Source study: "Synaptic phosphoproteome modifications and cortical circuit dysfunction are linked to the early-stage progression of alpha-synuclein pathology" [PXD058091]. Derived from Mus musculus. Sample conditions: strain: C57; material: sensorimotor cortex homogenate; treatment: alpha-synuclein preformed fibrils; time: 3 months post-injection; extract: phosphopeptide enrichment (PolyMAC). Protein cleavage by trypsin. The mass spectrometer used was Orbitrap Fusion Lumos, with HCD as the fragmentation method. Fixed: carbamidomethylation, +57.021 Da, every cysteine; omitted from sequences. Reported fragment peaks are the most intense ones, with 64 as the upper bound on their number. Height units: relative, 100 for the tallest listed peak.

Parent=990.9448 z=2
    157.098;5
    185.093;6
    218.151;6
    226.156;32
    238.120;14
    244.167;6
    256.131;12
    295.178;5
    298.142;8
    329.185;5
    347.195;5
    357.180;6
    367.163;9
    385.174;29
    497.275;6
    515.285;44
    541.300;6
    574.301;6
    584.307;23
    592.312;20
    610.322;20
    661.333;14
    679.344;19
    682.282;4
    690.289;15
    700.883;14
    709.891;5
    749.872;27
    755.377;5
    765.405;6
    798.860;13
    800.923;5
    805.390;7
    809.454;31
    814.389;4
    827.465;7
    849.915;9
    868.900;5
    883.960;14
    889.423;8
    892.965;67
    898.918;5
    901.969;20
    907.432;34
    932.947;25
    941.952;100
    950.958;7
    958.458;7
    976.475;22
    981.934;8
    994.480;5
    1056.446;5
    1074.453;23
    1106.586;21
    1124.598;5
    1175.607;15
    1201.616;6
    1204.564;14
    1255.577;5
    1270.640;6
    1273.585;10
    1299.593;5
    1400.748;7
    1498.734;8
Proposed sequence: SPAEPKS[+79.9663]PAEPKS[+79.9663]PAEAK - 0.99
PTMs: phosphorylation on S7 and phosphorylation on S13; Molecular formula: C79H131N21O34P2; Precursor error: +5.4 ppm; Bond coverage: 10 of 17; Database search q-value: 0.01; Protein match: Neurofilament heavy polypeptide (Nefh, P19246); Location: 559-576; Measured neutral mass: 1979.875 Da; Residues the ladder does not order: S1-P2, P5-K6, P8-E10, P11-K12, P14-A15, A17-K18
Peak assignments: [(218.151, "y2"), (347.195, "y3"), (515.285, "y5"), (682.282, "y6"), (907.432, "y8"), (1204.564, "y11"), (798.860, "y14++"), (185.093, "b2"), (256.131, "b3"), (385.174, "b4"), (610.322, "b6"), (1074.453, "b10"), (1299.593, "b12"), (329.185, "y3-H2O"), (497.275, "y5-H2O"), (584.307, "y6-H3PO4"), (809.454, "y8-H3PO4"), (889.423, "y8-H2O"), (1106.586, "y11-H3PO4"), (1273.585, "y12-H3PO4"), (1498.734, "y14-H3PO4"), (749.872, "y14-H3PO4++"), (814.389, "y15-H3PO4++"), (849.915, "y16-H3PO4++"), (238.120, "b3-H2O"), (367.163, "b4-H2O"), (592.312, "b6-H2O"), (679.344, "b7-H3PO4"), (976.475, "b10-H3PO4"), (1056.446, "b10-H2O"), (1201.616, "b12-H3PO4"), (868.900, "b17-H3PO4++"), (157.098, "a2"), (357.180, "a4"), (941.952, "p-H3PO4++"), (981.934, "p-H2O++"), (226.156, "internal PK"), (298.142, "internal PAE"), (690.289, "internal PAEPKS[+79.9663]")]